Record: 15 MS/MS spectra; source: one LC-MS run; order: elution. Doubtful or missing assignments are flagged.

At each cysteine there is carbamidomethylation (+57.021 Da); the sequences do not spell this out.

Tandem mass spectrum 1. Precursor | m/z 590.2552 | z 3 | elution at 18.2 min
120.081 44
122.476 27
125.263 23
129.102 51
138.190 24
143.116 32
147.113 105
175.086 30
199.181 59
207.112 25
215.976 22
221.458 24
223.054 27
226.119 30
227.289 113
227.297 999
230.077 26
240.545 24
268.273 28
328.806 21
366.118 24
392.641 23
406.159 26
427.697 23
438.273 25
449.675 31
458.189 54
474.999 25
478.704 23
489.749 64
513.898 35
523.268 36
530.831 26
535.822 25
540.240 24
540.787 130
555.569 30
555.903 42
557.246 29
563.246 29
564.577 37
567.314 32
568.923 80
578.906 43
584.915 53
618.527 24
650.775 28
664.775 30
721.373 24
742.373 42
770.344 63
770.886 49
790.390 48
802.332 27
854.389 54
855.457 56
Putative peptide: NDGHYRGDP[Oxidation]NWFM[Oxidation]K
Assignment confidence: 20%
Alternatives: NDGHYRGDPNW[Oxidation]FM[Oxidation]K 20%
The site of the modification is ambiguous.
Observed mass: 1767.744 Da
Peak identities, assuming the first: y1 at 147.113, precursor-CH4SO+++ at 568.923, y12++ at 770.344, b8++ at 458.189, y6 at 854.389, y1-H2O at 129.102, y6-CH4SO at 790.390, imm. F at 120.081, y12+++ at 513.898, b8-NH3++ at 449.675, b11++ at 664.775, b2 at 230.077, y6++ at 427.697

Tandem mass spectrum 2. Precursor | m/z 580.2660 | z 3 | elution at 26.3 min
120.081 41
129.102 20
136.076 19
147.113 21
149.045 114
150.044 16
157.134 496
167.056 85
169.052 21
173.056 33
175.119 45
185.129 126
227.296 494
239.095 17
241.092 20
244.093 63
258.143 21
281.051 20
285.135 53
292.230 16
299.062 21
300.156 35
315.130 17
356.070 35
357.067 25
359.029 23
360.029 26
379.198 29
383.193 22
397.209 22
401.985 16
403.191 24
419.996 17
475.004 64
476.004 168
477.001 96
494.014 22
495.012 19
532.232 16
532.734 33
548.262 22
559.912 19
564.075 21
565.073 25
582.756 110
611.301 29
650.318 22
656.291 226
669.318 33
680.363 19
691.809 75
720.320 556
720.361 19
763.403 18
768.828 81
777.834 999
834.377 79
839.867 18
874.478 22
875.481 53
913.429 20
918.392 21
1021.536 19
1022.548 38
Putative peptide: ALDGAFTEEN[Deamidated]RAQCR
Assignment confidence: 65%
Alternatives: ALDGAFTEENRAQ[Deamidated]CR 30%
The site of the modification is ambiguous.
Protein's organism: Homo sapiens
Observed mass: 1737.776 Da
Peak identities, assuming the first: y13++ at 777.834, y12++ at 720.320, a2 at 157.134, y10++ at 656.291, b2 at 185.129, y9++ at 582.756, y13-H2O++ at 768.828, y14++ at 834.377, y11++ at 691.809, int DGA at 244.093, y1 at 175.119, imm. F at 120.081, b3 at 300.156, int DG at 173.056, y6++ at 403.191, y8++ at 532.232

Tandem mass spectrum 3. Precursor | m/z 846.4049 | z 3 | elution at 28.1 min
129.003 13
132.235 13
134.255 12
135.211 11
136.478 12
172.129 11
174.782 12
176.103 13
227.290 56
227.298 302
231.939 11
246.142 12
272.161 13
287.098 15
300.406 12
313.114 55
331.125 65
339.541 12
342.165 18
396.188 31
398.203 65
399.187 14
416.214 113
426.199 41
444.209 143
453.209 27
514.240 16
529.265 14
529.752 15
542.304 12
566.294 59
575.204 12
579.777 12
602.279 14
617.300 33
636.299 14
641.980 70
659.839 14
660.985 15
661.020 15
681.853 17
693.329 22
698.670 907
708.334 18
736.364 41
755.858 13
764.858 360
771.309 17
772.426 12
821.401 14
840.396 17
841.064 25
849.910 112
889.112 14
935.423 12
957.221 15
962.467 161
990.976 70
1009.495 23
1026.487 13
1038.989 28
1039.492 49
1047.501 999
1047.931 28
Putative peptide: GDTGLP[Oxidation]GPQGIP[Oxidation]GGVGSP[Oxidation]GRDGSP[Oxidation]GQR
Assignment confidence: 40%
Observed mass: 2536.193 Da
Peak identities: y22++ at 1047.501, y16++ at 764.858, y20++ at 962.467, b5 at 444.209, a5 at 416.214, y18++ at 849.910, y21++ at 990.976, b4 at 331.125, int P[Oxidation]GPQGI at 566.294, b4-H2O at 313.114, y22-NH3++ M+1 at 1039.492, b5-H2O at 426.199, y6 at 617.300, int P[Oxidation]GPQ at 396.188, y22-NH3++ at 1038.989, int P[Oxidation]GPQG at 453.209, b11 at 1009.495, y15++ at 708.334, precursor-H2O+++ at 840.396, y10++ at 529.752, y17++ at 821.401, int TGL at 272.161, y16-H2O++ at 755.858

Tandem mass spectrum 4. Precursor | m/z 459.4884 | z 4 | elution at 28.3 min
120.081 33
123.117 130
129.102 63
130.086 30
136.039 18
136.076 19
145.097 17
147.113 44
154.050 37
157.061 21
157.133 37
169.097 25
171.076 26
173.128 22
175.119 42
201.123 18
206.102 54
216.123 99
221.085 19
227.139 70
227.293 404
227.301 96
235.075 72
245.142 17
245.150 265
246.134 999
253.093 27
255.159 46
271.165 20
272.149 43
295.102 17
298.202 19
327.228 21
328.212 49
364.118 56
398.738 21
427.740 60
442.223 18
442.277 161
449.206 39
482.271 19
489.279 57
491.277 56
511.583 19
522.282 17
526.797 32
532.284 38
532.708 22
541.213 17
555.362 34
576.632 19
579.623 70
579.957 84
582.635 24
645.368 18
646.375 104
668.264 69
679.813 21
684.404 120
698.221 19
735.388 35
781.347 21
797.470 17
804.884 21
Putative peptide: SDDHVNIAANGHTLQIK picked at isotope +2
Assignment confidence: 90%
Modifications: none
Bond coverage: 6 of 16
Protein's organism: Homo sapiens
Observed mass: 1833.924 Da (M+2 peak)
Peak identities: b6 at 668.264, y1-H2O at 129.102, y9++ at 491.277, y1 at 147.113, y10++ at 526.797, y1-NH3 at 130.086, y16+++ at 582.635, b7 at 781.347, y7++ at 398.738, y9-H2O++ at 482.271

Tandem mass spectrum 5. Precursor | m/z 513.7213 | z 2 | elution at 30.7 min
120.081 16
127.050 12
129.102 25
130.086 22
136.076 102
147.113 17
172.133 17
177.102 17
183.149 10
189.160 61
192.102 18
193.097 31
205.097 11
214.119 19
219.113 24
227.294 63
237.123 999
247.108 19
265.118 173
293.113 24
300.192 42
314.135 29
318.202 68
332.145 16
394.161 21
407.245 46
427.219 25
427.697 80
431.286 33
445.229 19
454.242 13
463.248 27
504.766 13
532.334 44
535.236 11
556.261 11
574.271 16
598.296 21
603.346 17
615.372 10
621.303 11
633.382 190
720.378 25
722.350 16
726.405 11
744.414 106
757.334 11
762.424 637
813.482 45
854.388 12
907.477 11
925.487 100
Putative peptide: GDPNW[Oxidation]FM[Oxidation]K
Assignment confidence: 35%
Observed mass: 1025.428 Da
Peak identities: y6++ at 427.697, y1-H2O at 129.102, y1-NH3 at 130.086, y1 at 147.113, imm. F at 120.081, y6 at 854.388, y5 at 757.334

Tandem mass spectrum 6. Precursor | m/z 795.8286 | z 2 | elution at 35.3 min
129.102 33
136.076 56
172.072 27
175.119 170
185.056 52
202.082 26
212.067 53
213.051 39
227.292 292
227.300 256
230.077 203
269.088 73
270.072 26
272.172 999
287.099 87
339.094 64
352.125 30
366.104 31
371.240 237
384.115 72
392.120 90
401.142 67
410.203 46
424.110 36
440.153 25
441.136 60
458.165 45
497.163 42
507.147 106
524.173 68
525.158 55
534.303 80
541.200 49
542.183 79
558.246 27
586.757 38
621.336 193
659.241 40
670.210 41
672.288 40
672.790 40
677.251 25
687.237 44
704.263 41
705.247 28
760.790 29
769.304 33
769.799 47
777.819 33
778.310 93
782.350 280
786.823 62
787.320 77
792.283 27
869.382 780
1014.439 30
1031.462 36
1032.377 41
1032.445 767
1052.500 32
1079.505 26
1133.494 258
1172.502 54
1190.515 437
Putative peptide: none found
Observed mass: 1589.643 Da

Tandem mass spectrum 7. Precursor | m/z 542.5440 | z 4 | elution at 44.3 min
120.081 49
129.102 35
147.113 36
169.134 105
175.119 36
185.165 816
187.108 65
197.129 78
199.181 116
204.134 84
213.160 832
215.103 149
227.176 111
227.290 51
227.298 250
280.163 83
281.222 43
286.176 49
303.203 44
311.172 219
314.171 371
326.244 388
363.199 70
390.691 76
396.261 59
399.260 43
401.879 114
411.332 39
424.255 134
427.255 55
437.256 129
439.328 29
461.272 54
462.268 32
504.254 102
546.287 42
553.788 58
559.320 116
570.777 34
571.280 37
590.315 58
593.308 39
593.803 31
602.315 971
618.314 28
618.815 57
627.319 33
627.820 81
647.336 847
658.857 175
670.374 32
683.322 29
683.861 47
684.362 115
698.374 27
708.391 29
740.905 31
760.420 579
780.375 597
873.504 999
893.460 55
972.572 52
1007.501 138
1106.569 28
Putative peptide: M[Oxidation]LVREN[Deamidated]GVHSLIIEPVTSR
Assignment confidence: 40%
Observed mass: 2166.147 Da
Peak identities: b5-H2O++ at 314.171, y5 at 559.320, y5++ at 280.163, b2-CH4SO at 197.129, y3 at 363.199, b12++ at 683.861, b10++ M+1 at 571.280, y1 at 175.119, b10++ at 570.777, b11++ at 627.319, y4 at 462.268, b11-H2O++ at 618.314

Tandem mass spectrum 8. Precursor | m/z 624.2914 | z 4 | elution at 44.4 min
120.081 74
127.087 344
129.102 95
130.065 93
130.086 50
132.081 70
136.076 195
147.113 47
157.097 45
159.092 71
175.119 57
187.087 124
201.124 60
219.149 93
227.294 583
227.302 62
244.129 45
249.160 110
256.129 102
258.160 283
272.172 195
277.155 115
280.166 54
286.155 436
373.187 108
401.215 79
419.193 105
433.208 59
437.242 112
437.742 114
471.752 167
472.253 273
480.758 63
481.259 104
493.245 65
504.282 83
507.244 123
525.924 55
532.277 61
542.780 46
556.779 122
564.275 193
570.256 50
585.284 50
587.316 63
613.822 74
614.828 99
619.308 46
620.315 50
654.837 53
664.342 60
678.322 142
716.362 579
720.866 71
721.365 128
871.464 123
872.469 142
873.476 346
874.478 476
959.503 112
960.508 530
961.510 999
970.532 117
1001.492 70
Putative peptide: DQTIRFDHVITN[Deamidated]M[Oxidation]NNNYEPR
Assignment confidence: 30%
Alternatives: DQTIRFDHVITNM[Oxidation]NN[Deamidated]NYEPR 25%; DQTIRFDHVITNM[Oxidation]N[Deamidated]NNYEPR 25%
The site of the modification is ambiguous.
Protein's organism: Homo sapiens
Observed mass: 2493.136 Da
Peak identities, assuming the first: imm. Y at 136.076, y2 at 272.172, y4 at 564.275, y5 at 678.322, b12++ at 721.365, b8++ at 507.244, b9++ at 556.779, y3 at 401.215, imm. F at 120.081, y1 at 175.119, b11-H2O++ at 654.837

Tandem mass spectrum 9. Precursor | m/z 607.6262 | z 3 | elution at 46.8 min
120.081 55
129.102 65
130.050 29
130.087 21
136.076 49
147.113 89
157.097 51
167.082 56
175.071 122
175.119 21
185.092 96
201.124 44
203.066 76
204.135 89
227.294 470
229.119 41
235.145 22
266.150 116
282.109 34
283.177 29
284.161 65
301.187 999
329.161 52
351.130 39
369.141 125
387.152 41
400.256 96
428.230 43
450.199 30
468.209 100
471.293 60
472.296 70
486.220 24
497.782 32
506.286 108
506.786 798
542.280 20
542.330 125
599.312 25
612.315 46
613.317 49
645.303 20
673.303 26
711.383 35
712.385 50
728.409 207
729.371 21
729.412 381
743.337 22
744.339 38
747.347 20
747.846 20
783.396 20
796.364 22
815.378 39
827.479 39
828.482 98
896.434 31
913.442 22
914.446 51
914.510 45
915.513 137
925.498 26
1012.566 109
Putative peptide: IDVGFVYDEP[Oxidation]GHAVMR
Assignment confidence: 35%
Observed mass: 1819.857 Da
Peak identities: imm. F at 120.081, imm. Y at 136.076, a2 at 201.124, b2 at 229.119, b12++ at 673.303, y1 at 175.119, y13++ M+1 at 747.846, y13++ at 747.347, y11++ at 645.303, y7 at 783.396

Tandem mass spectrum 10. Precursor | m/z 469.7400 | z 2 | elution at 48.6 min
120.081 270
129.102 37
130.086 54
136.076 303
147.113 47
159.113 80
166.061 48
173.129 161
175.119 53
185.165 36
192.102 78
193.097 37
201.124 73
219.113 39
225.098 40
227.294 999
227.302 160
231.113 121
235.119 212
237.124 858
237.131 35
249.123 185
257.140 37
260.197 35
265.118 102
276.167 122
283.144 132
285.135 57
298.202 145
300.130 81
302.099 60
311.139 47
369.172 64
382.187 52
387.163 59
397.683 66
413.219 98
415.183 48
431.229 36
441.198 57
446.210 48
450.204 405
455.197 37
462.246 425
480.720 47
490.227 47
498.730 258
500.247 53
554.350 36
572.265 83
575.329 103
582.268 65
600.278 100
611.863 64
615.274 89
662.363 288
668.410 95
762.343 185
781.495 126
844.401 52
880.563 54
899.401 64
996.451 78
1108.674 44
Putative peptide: EFSIWTR
Assignment confidence: 98%
Modifications: none
Bond coverage: 5 of 6
Observed mass: 937.465 Da
Peak identities: y3 at 462.246, y5 at 662.363, imm. F at 120.081, a2 at 249.123, y2 at 276.167, y4 at 575.329, y1 at 175.119

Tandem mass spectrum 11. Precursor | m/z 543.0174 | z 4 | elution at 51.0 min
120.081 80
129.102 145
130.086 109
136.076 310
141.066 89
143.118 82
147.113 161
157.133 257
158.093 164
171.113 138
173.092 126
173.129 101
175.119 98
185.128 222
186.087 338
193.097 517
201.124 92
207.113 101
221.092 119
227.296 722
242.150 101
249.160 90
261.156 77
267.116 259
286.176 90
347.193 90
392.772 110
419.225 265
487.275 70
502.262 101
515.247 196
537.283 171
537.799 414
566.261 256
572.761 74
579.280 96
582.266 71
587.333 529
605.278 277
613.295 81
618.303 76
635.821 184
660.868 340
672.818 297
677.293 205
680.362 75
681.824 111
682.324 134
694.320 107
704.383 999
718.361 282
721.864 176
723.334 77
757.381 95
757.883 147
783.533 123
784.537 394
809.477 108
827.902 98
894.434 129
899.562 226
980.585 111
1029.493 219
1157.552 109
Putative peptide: QTDKPFDQTTISLQM[Oxidation]GTNK
Assignment confidence: 90%
Modifications: oxidation on M15
Bond coverage: 7 of 18
Protein's organism: Homo sapiens
Observed mass: 2168.040 Da
Peak identities: y4 at 419.225, y5 at 566.261, y6-NH3 at 677.293, y1 at 147.113, y1-H2O at 129.102, b12++ M+1 at 682.324, y8 at 894.434, y3-NH3++ at 173.092, b12++ at 681.824, y1-NH3 at 130.086, y6 at 694.320, y5-CH4SO at 502.262, imm. F at 120.081, y2 at 261.156

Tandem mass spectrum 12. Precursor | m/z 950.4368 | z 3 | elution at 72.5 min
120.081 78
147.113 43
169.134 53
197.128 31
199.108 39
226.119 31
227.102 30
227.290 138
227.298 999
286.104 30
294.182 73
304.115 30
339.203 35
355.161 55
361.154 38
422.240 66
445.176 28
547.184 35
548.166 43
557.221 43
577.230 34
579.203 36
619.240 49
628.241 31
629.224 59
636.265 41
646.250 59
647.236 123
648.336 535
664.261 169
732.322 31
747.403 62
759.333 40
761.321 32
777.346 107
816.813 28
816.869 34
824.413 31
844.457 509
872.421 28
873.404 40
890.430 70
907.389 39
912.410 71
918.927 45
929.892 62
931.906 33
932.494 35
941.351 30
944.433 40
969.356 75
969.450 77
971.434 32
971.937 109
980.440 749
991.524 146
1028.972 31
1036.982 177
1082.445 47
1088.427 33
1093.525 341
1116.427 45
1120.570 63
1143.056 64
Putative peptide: SSEM[Oxidation]NVLIPTEGGDFNEFPVPEQFK, carrying a sodium ion in place of a proton (+21.982 Da) at an undetermined site
Assignment confidence: 90%
Protein's organism: Homo sapiens
Observed mass: 2848.289 Da
Peak identities: y17++ at 980.440, y5 at 648.336, y7 at 844.457, y19++ at 1093.525, y18++ at 1036.982, b6 at 664.261, y8 at 991.524, b6-NH3 at 647.236, y17-NH3++ at 971.937, b7 at 777.346, imm. F at 120.081, y2 at 294.182, b8 at 890.430, y3 at 422.240, y20++ at 1143.056, y9 at 1120.570, y6 at 747.403, b6-H2O at 646.250, int PEQ at 355.161, int PV-CO at 169.134, y1 at 147.113, b5-NH3 at 548.166, a6 at 636.265, precursor-H2O+++ at 944.433, b7-H2O at 759.333, b8-NH3 at 873.404, int PT at 199.108, int M[Oxidation]NV at 361.154, int PTEGGD[Cation:Na] at 579.203, b5-H2O at 547.184, y14++ at 816.869, y16++ at 931.906, y17-H2O++ at 971.434, int PV at 197.128, b3-H2O at 286.104, int PE at 227.102, b3 at 304.115, b8-H2O at 872.421

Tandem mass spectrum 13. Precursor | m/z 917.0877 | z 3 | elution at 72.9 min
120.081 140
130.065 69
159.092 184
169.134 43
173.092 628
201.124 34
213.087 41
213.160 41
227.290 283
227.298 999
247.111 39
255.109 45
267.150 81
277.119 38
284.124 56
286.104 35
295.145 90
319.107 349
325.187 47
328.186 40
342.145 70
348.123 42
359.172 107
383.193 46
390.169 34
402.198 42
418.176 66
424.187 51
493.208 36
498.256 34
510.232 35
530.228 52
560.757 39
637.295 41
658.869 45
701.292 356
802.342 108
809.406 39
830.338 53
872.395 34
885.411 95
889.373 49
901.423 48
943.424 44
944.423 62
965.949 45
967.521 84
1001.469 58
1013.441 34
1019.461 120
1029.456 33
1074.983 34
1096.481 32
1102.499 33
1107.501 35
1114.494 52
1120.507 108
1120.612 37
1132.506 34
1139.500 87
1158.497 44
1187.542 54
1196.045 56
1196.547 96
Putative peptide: APHPDQPEFTPVQDELEAM[Oxidation]ELWGP
Assignment confidence: 90%
Modifications: oxidation on M19
Bond coverage: 10 of 23
Protein's organism: Homo sapiens
Observed mass: 2748.241 Da
Peak identities: y2 at 173.092, imm. W at 159.092, imm. F at 120.081, b9 at 1019.461, b10 at 1120.507, y3 at 359.172, b21++ M+1 at 1196.547, b20++ at 1139.500, b18++ at 1001.469, b21++ at 1196.045, b21-NH3++ at 1187.542, b16++ at 901.423, int PVQ at 325.187, b17++ at 965.949, int EAM[Oxidation] at 348.123, b10++ at 560.757, b9++ at 510.232, b19++ at 1074.983, int M[Oxidation]EL at 390.169, b8 at 872.395, b10-H2O at 1102.499

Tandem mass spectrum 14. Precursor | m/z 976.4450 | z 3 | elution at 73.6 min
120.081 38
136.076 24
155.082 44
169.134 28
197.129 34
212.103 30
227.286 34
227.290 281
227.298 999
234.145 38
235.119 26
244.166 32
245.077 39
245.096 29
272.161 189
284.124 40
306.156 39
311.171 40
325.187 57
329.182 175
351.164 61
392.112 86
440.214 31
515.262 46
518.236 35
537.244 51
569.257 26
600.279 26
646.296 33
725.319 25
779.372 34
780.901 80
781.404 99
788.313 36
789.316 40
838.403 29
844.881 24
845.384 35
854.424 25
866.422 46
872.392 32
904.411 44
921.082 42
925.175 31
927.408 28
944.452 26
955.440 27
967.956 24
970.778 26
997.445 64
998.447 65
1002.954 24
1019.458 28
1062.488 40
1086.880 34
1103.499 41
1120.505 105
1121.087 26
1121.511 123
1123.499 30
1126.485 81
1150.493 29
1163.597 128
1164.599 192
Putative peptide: APHPDQPEFTPVQDELEAM[Oxidation]ELWGPGV + a sodium ion in place of a proton (+21.982 Da) (site open)
Assignment confidence: 90%
Protein's organism: Homo sapiens
Observed mass: 2926.313 Da
Peak identities: y3 at 272.161, y4 at 329.182, b10 M+1 at 1121.511, b10 at 1120.505, y10 at 1126.485, y9 M+1 at 998.447, y9 at 997.445, int PVQ at 325.187, y5 at 515.262, y4-H2O at 311.171, y10-CH4SO at 1062.488, b3 at 306.156, imm. F at 120.081, b5 at 518.236, b15++ M+1 at 845.384, y7 at 779.372, b6 at 646.296, b8 at 872.392, int PVQD at 440.214, int GPG at 212.103, b20++ at 1150.493, b9 at 1019.458, precursor-NH3+++ at 970.778, b11-H2O++ at 600.279, int PVQDE at 569.257, b15++ at 844.881

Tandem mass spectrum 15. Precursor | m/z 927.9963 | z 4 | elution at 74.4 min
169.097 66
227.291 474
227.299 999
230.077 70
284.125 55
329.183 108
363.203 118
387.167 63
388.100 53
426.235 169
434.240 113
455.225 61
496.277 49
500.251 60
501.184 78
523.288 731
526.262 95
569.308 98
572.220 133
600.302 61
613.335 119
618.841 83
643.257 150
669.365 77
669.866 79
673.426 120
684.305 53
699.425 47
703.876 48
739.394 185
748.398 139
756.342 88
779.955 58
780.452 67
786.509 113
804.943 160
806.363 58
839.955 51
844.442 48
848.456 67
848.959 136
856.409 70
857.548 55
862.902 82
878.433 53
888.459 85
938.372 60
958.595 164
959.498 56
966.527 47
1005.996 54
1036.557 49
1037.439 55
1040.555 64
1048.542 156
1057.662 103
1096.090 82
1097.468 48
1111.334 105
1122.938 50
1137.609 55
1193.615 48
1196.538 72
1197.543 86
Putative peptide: YRLPPGVDPAAVTSALSPEGVLSIQAAPASAQAPPPAAA
Assignment confidence: 90%
Modifications: none
Bond coverage: 11 of 38
Protein's organism: Homo sapiens
Observed mass: 3707.956 Da
Peak identities: y6 at 523.288, b15-H2O++ at 739.394, y5 at 426.235, b16++ at 804.943, y12 at 1048.542, b15++ at 748.398, b17++ M+1 at 848.959, int APPP at 363.203, int PPPAA at 434.240, y4 at 329.183, b11++ at 569.308, int PASAQA at 526.262, b12++ at 618.841, b22++ at 1096.090, b13++ M+1 at 669.866, b13++ at 669.365, b17++ at 848.456, int PASAQ at 455.225, int DPA at 284.125, b11 at 1137.609, int PEGVL at 496.277, b14-H2O++ at 703.876

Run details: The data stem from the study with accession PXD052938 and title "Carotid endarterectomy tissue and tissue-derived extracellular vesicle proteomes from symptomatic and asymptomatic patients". Sample source (organism): Homo sapiens. Digestion was done with trypsin. Mass spectrometer Orbitrap Exploris 480, fragmentation HCD.